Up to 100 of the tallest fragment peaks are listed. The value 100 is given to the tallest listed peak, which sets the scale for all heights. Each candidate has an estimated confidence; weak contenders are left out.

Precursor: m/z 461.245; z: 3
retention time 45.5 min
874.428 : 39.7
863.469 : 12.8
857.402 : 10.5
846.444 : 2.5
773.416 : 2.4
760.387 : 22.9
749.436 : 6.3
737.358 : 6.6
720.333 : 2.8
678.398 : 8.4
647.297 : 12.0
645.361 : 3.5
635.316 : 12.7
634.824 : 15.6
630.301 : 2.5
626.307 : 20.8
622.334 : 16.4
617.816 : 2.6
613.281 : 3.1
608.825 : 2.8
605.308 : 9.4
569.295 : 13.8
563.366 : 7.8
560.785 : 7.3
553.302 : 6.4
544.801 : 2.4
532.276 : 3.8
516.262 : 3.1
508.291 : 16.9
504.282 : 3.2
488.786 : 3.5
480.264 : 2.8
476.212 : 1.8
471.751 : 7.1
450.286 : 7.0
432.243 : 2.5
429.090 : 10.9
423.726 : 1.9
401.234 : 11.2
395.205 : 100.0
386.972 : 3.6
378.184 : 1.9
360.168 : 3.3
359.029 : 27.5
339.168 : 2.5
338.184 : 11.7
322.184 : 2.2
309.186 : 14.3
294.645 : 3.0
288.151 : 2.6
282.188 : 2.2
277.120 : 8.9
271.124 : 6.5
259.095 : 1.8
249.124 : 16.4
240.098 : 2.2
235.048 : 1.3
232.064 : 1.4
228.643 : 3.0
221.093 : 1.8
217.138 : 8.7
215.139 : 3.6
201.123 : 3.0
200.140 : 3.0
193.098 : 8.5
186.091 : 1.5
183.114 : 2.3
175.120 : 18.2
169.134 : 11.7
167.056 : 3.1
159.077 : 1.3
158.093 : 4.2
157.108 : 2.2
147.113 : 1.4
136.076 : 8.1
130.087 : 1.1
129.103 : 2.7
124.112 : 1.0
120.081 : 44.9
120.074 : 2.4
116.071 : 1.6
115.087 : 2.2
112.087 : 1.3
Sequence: LMRMLDNLGYR, probability 99%
PTMs: none
Elemental formula: C59H100N18O16S2
Calculated mass: 1380.7006 Da
Share of listed intensity explained: 55%
Measured neutral mass: 1380.713 Da
Order not shown by the fragments: none
Assignments: 395.205 y3 | 874.428 b7 | 760.387 b6 | 626.307 y10-NH3 2+ | 175.120 y1 | 508.291 y4 | 622.334 y5 | 634.824 y10 2+ | 569.295 y9 2+ | 338.184 y2 | 401.234 b3 | 857.402 b7-NH3 | 605.308 y5-NH3 | 217.138 a2 | 193.098 int(GY-CO) | 136.076 Imm-Y | 560.785 y9-NH3 2+ | 737.358 y6 | 158.093 y1-NH3 | 532.276 b4 | 645.361 b5 | 504.282 a4 | 516.262 int(RMLD) | 201.123 b3 2+ | 720.333 y6-NH3 | 288.151 int(MR) | 157.108 y1-H2O | 378.184 y3-NH3 | 221.093 int(GY) | 112.087 Imm-R-NH3

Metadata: The sample was obtained from Homo sapiens. Frag. method: HCD.